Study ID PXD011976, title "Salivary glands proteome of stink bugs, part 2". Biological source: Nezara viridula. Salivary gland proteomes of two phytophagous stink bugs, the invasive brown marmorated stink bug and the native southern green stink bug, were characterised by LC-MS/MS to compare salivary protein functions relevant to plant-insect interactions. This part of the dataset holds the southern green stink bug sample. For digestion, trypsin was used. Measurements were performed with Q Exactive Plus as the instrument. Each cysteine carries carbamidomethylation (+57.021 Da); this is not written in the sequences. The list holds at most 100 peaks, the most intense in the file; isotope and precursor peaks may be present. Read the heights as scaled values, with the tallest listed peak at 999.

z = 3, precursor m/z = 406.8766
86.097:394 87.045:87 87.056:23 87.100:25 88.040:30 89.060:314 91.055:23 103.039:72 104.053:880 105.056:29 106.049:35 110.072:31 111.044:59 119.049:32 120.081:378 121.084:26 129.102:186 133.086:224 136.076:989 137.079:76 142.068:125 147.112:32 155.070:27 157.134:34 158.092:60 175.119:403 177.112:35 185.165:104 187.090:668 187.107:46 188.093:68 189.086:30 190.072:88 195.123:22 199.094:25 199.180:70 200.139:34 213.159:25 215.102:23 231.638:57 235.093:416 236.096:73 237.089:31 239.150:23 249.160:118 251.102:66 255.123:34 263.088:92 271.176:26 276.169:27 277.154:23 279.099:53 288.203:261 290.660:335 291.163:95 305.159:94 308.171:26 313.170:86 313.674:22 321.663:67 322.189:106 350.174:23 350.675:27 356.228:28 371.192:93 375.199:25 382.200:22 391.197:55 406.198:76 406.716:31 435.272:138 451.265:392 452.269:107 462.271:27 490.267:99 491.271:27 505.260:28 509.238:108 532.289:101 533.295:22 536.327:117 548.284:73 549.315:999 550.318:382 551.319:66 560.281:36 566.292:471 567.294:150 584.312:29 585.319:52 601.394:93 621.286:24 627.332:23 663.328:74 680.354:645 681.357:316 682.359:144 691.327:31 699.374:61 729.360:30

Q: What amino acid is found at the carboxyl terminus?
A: The residue is arginine (R).

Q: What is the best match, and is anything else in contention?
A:
1. FKDVYDYLR	firm, 99%

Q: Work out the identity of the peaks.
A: imm(L/I) = 86.097, imm(L/I) iso1 = 87.100, imm(D) = 88.040, imm(F) = 120.081, imm(F) iso1 = 121.084, imm(Y) = 136.076, imm(Y) iso1 = 137.079, y(1)-NH3 = 158.092, y(1) = 175.119, y(2)-NH3 = 271.176, b(2) = 276.169, y(2) = 288.203, b(3) = 391.197, y(3) = 451.265, y(3) iso1 = 452.269, a(4) = 462.271, b(4) = 490.267, b(4) iso1 = 491.271, y(4)-H2O = 548.284, y(4) = 566.292, y(4) iso1 = 567.294, y(5) = 729.360

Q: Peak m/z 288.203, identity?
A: At m/z 288.203: y(2), corresponding to the last 2 residues (LR), charge 1+.

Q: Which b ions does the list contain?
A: b2, b3 and b4.

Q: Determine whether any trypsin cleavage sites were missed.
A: The enzyme failed to cut after K2, giving a count of 1.

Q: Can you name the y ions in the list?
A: y1, y2, y3, y4 and y5.